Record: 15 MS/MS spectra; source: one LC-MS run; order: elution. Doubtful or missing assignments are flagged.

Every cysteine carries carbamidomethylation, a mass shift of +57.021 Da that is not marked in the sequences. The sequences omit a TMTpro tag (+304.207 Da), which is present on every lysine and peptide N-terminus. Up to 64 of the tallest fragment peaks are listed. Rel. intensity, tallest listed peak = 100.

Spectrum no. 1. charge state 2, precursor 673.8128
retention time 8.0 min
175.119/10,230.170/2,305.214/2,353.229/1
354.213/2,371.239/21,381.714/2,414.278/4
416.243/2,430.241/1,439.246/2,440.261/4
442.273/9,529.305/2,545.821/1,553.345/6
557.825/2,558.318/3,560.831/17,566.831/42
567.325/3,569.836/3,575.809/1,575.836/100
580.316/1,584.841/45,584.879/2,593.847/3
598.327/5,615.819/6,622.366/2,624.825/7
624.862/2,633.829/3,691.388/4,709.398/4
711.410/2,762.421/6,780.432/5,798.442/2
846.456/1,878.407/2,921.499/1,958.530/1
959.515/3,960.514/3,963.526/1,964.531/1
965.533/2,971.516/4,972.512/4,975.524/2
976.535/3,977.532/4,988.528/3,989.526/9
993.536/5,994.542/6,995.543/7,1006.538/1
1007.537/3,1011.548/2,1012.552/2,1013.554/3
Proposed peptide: HSS(ph)IS(ph)PVR (confidence 95%)
Intensity explained: 19%
Marked peaks: y3+ (371.239), y1+ (175.119), b1+ (442.273), parent-H3PO4++ (624.825), y5-H3PO4+ (553.345), b3-H3PO4+ (598.327), a1+ (414.278), y4-H3PO4+ (440.261), b2+ (529.305), y3-NH3+ (354.213), intact tag (305.214), b4-H3PO4+ (711.410), b5-H3PO4+ (878.407), y3-H2O+ (353.229)

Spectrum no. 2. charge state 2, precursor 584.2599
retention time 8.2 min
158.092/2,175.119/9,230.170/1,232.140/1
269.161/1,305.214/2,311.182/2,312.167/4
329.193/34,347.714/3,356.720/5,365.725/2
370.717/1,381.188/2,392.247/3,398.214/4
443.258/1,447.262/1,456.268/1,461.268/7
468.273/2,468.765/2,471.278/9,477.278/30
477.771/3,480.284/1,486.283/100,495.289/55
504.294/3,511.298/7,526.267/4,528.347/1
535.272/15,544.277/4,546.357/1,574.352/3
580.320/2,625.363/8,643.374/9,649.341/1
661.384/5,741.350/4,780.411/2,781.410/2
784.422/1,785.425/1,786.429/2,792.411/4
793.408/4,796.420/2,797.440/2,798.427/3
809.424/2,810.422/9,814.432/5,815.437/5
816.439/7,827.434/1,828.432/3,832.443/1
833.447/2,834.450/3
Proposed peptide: SS(ph)LS(ph)PGR (confidence 95%)
Intensity explained: 23%
Marked peaks: y3+ (329.193), parent-H3PO4++ (535.272), y1+ (175.119), y5-H3PO4+ (511.298), b2-H3PO4+ (461.268), b4-H3PO4+ (741.350), y4-H3PO4+ (398.214), y3-NH3+ (312.167), b1+ (392.247), b3-H3PO4+ (574.352), intact tag (305.214), y1-NH3+ (158.092), y3-H2O+ (311.182), y2+ (232.140)

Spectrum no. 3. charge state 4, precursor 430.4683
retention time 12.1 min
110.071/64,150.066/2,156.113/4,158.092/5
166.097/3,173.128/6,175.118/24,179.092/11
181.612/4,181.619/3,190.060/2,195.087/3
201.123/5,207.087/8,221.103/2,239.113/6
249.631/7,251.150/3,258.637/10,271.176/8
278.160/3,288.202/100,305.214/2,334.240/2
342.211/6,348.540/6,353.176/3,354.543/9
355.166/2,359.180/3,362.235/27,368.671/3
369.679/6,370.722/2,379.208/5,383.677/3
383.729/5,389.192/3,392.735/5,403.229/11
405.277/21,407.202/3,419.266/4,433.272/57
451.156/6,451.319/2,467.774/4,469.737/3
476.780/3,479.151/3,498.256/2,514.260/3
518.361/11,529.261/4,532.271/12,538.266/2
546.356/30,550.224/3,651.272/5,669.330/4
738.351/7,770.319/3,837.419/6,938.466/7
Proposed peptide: GALHTVS(ph)HEDIR (confidence 99%)
Intensity explained: 76%
Marked peaks: y2+ (288.202), Imm-H (110.071), b2+ (433.272), b3+ (546.356), b1+ (362.235), y1+ (175.118), a2+ (405.277), y4+ (532.271), a3+ (518.361), y3+ (403.229), y2-NH3+ (271.176), y8-H3PO4+ (938.466), y6-H3PO4+ (738.351), int(HT) (239.113), y6-H3PO4++ (369.679), int(TV-CO) (173.128), b4++ (342.211), y7-H3PO4+ (837.419), int(TV) (201.123), b5-H2O++ (383.729), b5++ (392.735), y1-NH3+ (158.092), y5+ (669.330), y4-H2O+ (514.260), int(LH) (251.150), y8-H3PO4++ (469.737), b7-H3PO4++ (476.780), intact tag (305.214), a1+ (334.240), y9-H3PO4++ (538.266), int(HT-H2O) (221.103)

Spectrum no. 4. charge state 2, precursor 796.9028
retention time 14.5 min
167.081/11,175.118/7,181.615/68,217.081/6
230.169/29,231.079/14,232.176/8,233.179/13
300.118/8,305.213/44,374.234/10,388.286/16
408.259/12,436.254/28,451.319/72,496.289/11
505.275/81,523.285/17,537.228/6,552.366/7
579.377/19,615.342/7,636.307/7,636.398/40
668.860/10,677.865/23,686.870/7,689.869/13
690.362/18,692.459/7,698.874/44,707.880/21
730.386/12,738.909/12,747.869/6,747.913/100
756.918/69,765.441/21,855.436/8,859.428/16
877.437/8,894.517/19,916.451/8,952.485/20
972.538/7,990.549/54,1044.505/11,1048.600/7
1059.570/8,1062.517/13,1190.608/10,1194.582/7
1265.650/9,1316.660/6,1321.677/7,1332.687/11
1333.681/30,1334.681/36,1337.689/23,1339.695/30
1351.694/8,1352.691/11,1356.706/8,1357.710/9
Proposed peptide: MS(ph)PQEGQK (confidence 99%)
Intensity explained: 41%
Marked peaks: parent-H3PO4++ (747.913), b2-H3PO4+ (505.275), y1+ (451.319), y6+ (990.549), intact tag (305.213), y3+ (636.398), b1+ (436.254), y4+ (765.441), y2+ (579.377), b5-H3PO4+ (859.428), b4-H3PO4+ (730.386), a1+ (408.259), b7-H3PO4+ (1044.505), y7-H3PO4+ (1059.570), b6-H3PO4+ (916.451), y6-H2O+ (972.538)

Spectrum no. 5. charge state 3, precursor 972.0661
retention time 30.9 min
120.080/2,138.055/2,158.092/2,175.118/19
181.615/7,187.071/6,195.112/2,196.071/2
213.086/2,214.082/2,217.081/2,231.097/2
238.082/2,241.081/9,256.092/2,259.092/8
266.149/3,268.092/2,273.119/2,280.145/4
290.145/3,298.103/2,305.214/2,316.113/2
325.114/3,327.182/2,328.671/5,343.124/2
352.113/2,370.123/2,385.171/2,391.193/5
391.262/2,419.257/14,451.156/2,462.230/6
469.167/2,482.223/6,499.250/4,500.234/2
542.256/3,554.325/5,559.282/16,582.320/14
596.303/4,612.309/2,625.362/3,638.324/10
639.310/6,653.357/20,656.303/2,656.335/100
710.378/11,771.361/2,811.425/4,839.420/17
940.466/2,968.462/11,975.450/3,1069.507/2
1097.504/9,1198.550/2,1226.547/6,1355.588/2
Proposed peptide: NYAGEEEEEGSGSS(ph)EGFDPPATDR (confidence 40%); NYAGEEEEEGSGS(ph)SEGFDPPATDR (confidence 35%); NYAGEEEEEGS(ph)GSSEGFDPPATDR (confidence 25%)
The doubt is over which residue is modified.
Marked peaks for the first candidate: y6+ (656.335), b3+ (653.357), y1+ (175.118), b5+ (839.420), y5+ (559.282), b2+ (582.320), b1+ (419.257), b6+ (968.462), b4+ (710.378), y6-H2O+ (638.324), int(EE-H2O) (241.081), b7+ (1097.504), int(EE) (259.092), y4+ (462.230), y6-NH3+ (639.310), int(GE) (187.071), b8+ (1226.547), int(PPATD) (482.223), a2+ (554.325), y3+ (391.193), y6++ (328.671), a5+ (811.425), y5++ (280.145), y2+ (290.145), a3+ (625.362), y9+ (975.450), y5-NH3+ (542.256), int(PPA) (266.149), y7+ (771.361), b9+ (1355.588), int(PATD) (385.171), int(GEE-H2O) (298.103), a6+ (940.466), Imm-F (120.080), int(DP) (213.086), int(EE-CO) (231.097), y2-NH3+ (273.119), int(GEE) (316.113), intact tag (305.214), y1-NH3+ (158.092), int(PP) (195.112), a7+ (1069.507), a8+ (1198.550), a1+ (391.262), int(TD) (217.081)

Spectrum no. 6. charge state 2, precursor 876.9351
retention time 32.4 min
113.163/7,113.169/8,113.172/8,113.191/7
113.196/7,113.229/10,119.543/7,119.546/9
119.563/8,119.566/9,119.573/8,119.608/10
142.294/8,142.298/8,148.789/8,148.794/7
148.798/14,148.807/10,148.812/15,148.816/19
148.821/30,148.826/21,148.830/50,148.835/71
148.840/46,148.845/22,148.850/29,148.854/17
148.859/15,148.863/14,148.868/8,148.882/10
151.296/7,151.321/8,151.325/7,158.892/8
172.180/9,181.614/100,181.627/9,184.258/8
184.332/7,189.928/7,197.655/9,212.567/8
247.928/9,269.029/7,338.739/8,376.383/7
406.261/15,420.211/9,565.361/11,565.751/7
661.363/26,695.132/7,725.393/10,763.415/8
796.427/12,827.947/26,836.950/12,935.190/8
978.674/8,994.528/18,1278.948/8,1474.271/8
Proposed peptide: TWS(ph)PTACGGK (confidence 90%)
Intensity explained: 13%
Marked peaks: b3-H3PO4+ (661.363), parent-H3PO4++ (827.947), y7+ (994.528), b1+ (406.261), y5+ (796.427), y3+ (565.361), y4+ (725.393)

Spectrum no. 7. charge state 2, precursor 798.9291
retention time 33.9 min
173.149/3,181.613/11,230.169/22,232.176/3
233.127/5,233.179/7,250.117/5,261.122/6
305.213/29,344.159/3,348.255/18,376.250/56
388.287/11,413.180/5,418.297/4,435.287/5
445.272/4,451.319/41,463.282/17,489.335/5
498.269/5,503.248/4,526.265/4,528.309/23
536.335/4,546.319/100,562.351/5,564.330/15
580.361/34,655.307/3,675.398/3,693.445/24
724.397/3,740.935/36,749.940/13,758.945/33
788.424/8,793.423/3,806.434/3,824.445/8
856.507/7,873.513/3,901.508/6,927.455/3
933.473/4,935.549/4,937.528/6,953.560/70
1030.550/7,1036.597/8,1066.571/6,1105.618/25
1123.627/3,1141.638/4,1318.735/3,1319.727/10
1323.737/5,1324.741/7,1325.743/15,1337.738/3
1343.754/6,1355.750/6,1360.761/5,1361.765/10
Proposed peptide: AST(ph)PYIEK (confidence 99%)
Intensity explained: 56%
Marked peaks: b3-H3PO4+ (546.319), y5+ (953.560), b1+ (376.250), y1+ (451.319), y2+ (580.361), intact tag (305.213), y3+ (693.445), a1+ (348.255), b2+ (463.282), parent-H3PO4++ (749.940), y6-H3PO4+ (1036.597), y4+ (856.507), int(PY) (261.122), y2-H2O+ (562.351), int(PY-CO) (233.127), a2+ (435.287), int(PYIE) (503.248), b2-H2O+ (445.272), y5-H2O+ (935.549), y7-H3PO4+ (1123.627), b5-H3PO4+ (806.434)

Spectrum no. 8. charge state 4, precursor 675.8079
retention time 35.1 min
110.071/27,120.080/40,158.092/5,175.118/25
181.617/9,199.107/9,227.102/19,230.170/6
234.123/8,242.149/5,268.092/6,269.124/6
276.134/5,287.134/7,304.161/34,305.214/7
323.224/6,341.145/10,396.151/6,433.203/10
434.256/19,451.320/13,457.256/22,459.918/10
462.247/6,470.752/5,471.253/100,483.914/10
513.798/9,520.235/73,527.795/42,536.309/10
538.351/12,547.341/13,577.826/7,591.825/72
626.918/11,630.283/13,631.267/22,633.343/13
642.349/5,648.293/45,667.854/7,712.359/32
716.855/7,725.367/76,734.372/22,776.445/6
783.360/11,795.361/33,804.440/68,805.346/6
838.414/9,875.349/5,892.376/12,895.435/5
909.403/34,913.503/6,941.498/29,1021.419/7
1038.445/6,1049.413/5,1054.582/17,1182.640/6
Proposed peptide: ELEQHIQTS(ph)DPENFQSEER (confidence 65%); ELEQHIQT(ph)SDPENFQSEER (confidence 35%)
The doubt is over which residue is modified.
Marked peaks for the first candidate: b5++ (471.253), y4+ (520.235), b7++ (591.825), b4+ (804.440), y5+ (648.293), b6++ (527.795), Imm-F (120.080), y2+ (304.161), y7+ (909.403), y6+ (795.361), b5+ (941.498), Imm-H (110.071), y1+ (175.118), y5-NH3+ (631.267), b10-H3PO4++ (734.372), b1+ (434.256), int(PE) (227.102), b6+ (1054.582), y5-H2O+ (630.283), b8-H2O++ (633.343), b2+ (547.341), y7-NH3+ (892.376), b10++ (783.360), y3+ (433.203), int(PEN) (341.145), int(PE-CO) (199.107), intact tag (305.214), y8-NH3+ (1021.419), y2-NH3+ (287.134), y8+ (1038.445), a5+ (913.503), a4+ (776.445), b5-H2O++ (462.247), b7+ (1182.640), b8++ (642.349), y1-NH3+ (158.092), int(FQ) (276.134), int(IQ) (242.149)

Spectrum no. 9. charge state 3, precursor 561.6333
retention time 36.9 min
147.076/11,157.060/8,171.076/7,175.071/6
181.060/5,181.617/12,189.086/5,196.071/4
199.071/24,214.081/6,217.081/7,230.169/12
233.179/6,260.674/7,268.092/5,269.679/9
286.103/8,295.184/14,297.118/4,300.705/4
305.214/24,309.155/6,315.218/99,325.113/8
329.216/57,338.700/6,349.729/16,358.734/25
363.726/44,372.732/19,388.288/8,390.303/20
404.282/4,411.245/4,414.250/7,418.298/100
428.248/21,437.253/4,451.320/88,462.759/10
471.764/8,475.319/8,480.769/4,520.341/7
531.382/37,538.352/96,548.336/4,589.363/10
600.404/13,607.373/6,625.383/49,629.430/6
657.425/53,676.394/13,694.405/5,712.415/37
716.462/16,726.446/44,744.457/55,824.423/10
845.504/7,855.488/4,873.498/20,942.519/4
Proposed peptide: LLS(ph)GSESSSK (confidence 99%)
Intensity explained: 56%
Marked peaks: b1+ (418.298), y2+ (538.352), y1+ (451.320), b5-H3PO4+ (744.457), b4-H3PO4+ (657.425), y3+ (625.383), y4+ (712.415), b2+ (531.382), intact tag (305.214), int(SE-H2O) (199.071), b6-H3PO4+ (873.498), a1+ (390.303), b3-H3PO4+ (600.404), int(SS-CO) (147.076), b5-H2O+ (824.423), y2++ (269.679), int(SS-H2O) (157.060), int(SE) (217.081), y2-H2O+ (520.341), y2-H2O++ (260.674), int(SS) (175.071), y3-H2O+ (607.373), y4-H2O+ (694.405), int(SE-CO) (189.086)

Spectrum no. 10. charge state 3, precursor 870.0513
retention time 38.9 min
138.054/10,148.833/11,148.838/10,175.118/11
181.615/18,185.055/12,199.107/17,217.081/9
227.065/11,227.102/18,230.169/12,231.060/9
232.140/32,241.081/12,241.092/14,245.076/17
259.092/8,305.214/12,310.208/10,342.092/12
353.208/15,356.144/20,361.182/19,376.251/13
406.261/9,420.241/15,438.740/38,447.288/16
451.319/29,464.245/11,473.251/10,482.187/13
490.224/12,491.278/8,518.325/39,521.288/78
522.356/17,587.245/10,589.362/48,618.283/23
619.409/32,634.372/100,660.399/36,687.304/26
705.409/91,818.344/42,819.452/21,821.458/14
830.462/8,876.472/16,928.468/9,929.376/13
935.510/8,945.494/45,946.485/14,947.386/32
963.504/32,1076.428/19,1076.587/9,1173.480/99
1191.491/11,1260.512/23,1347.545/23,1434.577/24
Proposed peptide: TDLANGSLSSSPEEMS(ph)GAEEGR (confidence 99%)
Intensity explained: 62%
Marked peaks: b3+ (634.372), y11-H3PO4+ (1173.480), b4+ (705.409), b2+ (521.288), b7-H2O+ (945.494), y8-H3PO4+ (818.344), b7+ (963.504), y2+ (232.140), y9-H3PO4+ (947.386), y7-H3PO4+ (687.304), y14-H3PO4+ (1434.577), y13-H3PO4+ (1347.545), y6+ (618.283), y12-H3PO4+ (1260.512), b5+ (819.452), int(PEE) (356.144), y10-H3PO4+ (1076.428), y3+ (361.182), int(PE) (227.102), int(PE-CO) (199.107), b6+ (876.472), b7-NH3+ (946.485), int(EE-H2O) (241.081), intact tag (305.214), y4+ (490.224), y1+ (175.118), y11-H3PO4++ (587.245), b1+ (406.261), b8+ (1076.587), a7+ (935.510), int(EE) (259.092)

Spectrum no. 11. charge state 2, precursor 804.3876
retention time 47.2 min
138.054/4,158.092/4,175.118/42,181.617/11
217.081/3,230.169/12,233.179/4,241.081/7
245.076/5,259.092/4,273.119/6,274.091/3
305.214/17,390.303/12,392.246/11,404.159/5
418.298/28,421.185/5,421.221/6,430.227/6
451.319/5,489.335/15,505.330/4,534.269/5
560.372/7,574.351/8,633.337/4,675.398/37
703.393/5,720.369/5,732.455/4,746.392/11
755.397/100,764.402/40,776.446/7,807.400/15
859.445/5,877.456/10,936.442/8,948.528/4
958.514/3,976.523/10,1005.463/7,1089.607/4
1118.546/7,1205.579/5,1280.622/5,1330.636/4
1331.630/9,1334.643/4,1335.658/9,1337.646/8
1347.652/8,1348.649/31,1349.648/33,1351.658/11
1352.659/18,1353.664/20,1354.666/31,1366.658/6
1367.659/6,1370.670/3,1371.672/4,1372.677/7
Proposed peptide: SLS(ph)ESSVIMDR (confidence 99%)
Intensity explained: 38%
Marked peaks: parent-H3PO4++ (755.397), y1+ (175.118), intact tag (305.214), y7+ (807.400), b1+ (392.246), b7-H3PO4+ (976.523), b6-H3PO4+ (877.456), y8+ (936.442), b3-H3PO4+ (574.351), y9-H3PO4+ (1005.463), y10-H3PO4+ (1118.546), y2-NH3+ (273.119), y4+ (534.269), y3-NH3+ (404.159), y3+ (421.185), b4-H3PO4+ (703.393), y6+ (720.369), b8-H3PO4+ (1089.607), b2+ (505.330), y1-NH3+ (158.092), y5+ (633.337)

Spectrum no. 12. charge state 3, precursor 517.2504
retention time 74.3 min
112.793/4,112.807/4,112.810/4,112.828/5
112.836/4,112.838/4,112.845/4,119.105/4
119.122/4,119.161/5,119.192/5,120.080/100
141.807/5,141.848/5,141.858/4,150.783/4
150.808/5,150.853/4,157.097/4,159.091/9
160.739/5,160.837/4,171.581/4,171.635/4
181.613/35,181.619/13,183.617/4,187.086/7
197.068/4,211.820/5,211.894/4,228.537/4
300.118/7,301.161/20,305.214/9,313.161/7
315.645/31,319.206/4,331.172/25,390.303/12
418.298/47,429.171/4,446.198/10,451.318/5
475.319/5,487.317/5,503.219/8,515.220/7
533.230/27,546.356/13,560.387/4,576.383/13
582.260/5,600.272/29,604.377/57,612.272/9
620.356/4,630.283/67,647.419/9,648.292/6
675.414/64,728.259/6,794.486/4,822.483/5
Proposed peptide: LWAFPSDS(ph)SR (confidence 50%); LWAFPSDSS(ph)R (confidence 45%)
The doubt is over which residue is modified.
Marked peaks for the first candidate: Imm-F (120.080), y6-H3PO4+ (630.283), b3+ (675.414), b2+ (604.377), b1+ (418.298), y6-H3PO4++ (315.645), y5-H3PO4+ (533.230), y3-H3PO4+ (331.172), a2+ (576.383), a1+ (390.303), y4-H3PO4+ (446.198), intact tag (305.214), a3+ (647.419), Imm-W (159.091), int(PSD) (300.118), y6+ (728.259), b4+ (822.483), a4+ (794.486)

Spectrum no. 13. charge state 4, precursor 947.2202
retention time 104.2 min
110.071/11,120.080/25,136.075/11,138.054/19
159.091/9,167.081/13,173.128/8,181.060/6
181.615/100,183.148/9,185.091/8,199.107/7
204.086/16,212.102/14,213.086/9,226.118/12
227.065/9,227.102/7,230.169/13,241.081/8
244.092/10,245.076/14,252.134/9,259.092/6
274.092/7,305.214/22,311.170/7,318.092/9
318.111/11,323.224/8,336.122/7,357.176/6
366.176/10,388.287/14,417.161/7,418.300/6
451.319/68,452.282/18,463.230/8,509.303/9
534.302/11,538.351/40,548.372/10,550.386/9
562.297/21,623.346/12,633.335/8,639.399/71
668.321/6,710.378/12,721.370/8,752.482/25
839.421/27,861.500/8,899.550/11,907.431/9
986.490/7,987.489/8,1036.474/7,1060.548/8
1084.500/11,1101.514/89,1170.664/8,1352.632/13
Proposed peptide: FGNSEFDPPGPNVATTTVSDDVSM(ox)TFITSK (confidence 90%)
Intensity explained: 58%
Marked peaks: b7+ (1101.514), y3+ (639.399), y1+ (451.319), y2+ (538.351), b5+ (839.421), Imm-F (120.080), y4+ (752.482), intact tag (305.214), int(PPGPNV) (562.297), b1+ (452.282), int(PN) (212.102), b10+ (1352.632), b4+ (710.378), b3+ (623.346), y5+ (899.550), int(SM(ox)T-H2O) (318.111), int(PGPN) (366.176), int(PPG) (252.134), int(DP) (213.086), b2+ (509.303), int(SDD) (318.092), b6+ M+1 (987.489), y8-CH4SO+ (1170.664), int(PPGPN) (463.230), int(DP-CO) (185.091), int(VSDD) (417.161), int(SM(ox)T) (336.122), b6+ (986.490), int(PNV) (311.170)

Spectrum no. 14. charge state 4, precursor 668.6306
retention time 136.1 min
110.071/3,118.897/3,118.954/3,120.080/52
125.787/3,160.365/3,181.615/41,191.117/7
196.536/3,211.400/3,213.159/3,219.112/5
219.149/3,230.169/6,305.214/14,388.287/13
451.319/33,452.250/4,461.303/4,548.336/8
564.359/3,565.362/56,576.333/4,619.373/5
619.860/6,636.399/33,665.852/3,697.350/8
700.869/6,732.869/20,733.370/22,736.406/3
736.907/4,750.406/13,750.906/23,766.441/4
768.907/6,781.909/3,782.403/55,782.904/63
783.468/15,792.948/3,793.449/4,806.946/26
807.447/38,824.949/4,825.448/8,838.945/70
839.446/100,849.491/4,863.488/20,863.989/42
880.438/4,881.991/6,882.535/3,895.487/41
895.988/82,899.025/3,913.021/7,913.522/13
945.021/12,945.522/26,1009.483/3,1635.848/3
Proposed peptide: M(ox)LAEDELRDAVLLVFANK (confidence 99%)
Intensity explained: 69%
Marked peaks: b12++ M+1 (839.446), b13++ M+1 (895.988), b12++ (838.945), b11++ M+1 (782.904), y2+ (565.362), b11++ (782.403), Imm-F (120.080), b13++ (895.487), y3+ (636.399), y1+ (451.319), b14++ M+1 (945.522), b10++ M+1 (733.370), b10++ (732.869), y4+ (783.468), intact tag (305.214), b14++ (945.021), b9++ (697.350), y2-NH3+ (548.336), int(FA-CO) (191.117), int(FA) (219.112), y3-NH3+ (619.373), y4-NH3+ (766.441), b5+ (880.438), b1+ (452.250), int(VL) (213.159), b6+ (1009.483), y5+ (882.535)

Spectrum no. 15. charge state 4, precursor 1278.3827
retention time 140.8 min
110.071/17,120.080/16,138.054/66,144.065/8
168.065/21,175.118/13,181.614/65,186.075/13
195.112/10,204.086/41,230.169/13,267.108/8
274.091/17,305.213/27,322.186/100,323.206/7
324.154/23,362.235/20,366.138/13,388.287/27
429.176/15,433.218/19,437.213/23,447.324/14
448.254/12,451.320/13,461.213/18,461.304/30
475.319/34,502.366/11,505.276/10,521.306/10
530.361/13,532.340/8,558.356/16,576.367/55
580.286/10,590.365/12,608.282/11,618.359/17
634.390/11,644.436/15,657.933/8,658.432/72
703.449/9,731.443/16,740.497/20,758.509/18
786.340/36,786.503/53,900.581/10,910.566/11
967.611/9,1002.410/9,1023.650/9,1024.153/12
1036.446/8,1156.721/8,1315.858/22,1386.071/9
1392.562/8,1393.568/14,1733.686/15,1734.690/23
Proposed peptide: GITPLPKPPPGVGLLPT(ph)PPEHFPFSDPEDDFQTDFSDDFR (confidence 60%); GITPLPKPPPGVGLLPTPPEHFPFS(ph)DPEDDFQTDFSDDFR (confidence 30%)
The doubt is over which residue is modified.
Marked peaks for the first candidate: y2+ (322.186), b7++ (658.432), b3+ (576.367), b5+ (786.503), y6+ (786.340), b2+ (475.319), intact tag (305.213), int(PPE) (324.154), y14+ M+1 (1734.690), y3+ (437.213), b7+ (1315.858), int(PLPK) (740.497), b1+ (362.235), a5+ (758.509), int(PPEH) (461.213), Imm-H (110.071), Imm-F (120.080), b3-H2O+ (558.356), y14+ (1733.686), a2+ (447.324), y1+ (175.118), int(PK) (530.361), int(PPPGV) (448.254), b15++ M+1 (1024.153), int(PK-CO) (502.366), int(PPEHF) (608.282), b13++ (910.566), int(PP) (195.112), int(PPPGVG) (505.276), int(PPGVGL) (521.306), b15++ (1023.650), y8+ (1002.410), y11+ (1392.562), int(EH) (267.108)

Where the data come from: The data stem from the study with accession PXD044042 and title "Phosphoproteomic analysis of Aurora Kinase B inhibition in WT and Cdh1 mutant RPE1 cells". Species sampled: Homo sapiens. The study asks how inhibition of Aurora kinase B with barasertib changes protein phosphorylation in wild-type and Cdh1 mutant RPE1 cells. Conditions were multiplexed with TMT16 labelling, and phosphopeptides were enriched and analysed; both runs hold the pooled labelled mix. The sample: strain: RPE1; material: cells; tmt mix: wild type and Cdh1 mutant, barasertib and untreated. Proteins were cut into peptides with trypsin. Fragmentation was carried out by HCD, with Orbitrap Eclipse as the instrument.